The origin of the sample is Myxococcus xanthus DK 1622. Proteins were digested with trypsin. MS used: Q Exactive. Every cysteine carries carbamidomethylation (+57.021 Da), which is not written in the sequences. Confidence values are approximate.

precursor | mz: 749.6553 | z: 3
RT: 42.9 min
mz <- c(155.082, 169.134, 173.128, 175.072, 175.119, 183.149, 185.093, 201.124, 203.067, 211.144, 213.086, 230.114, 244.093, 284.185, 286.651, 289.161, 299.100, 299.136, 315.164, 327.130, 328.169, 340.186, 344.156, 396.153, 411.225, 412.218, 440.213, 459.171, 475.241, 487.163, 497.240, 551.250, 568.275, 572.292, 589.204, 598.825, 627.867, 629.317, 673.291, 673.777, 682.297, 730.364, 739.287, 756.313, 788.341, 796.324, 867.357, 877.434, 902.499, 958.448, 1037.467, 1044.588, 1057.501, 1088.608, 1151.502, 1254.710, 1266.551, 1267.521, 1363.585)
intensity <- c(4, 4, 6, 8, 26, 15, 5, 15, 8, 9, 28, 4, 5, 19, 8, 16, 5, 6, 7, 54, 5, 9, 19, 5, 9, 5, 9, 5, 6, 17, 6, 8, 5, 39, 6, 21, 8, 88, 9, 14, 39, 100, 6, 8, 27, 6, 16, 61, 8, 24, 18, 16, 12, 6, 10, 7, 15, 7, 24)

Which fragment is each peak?
y1 at 175.119; y2 at 289.161; y3 at 475.241; y4 at 572.292; y4(2+) at 286.651; y5 at 629.317; y5(2+) at 315.164; y6 at 730.364; y7 at 877.434; y8 at 1037.467; y9 at 1151.502; y11 at 1363.585; y11(2+) at 682.297; b2 at 203.067; b7 at 756.313; y11-H2O(2+) at 673.291; y11-NH3(2+) at 673.777; b3-H2O at 299.100; b4-H2O at 396.153; b7-NH3 at 739.287; b9-NH3 at 867.357; a2 at 175.072; internal GP at 155.082; internal PD-CO at 185.093; internal PD at 213.086; internal SNP at 299.136; internal NPD at 327.130; internal PDNL at 440.213; internal PDNC at 487.163; internal PDNLG at 497.240; internal PDNLGA at 568.275

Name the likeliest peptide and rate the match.
DSNPDNLGAPDNCFTGPWNR (confidence 0.99)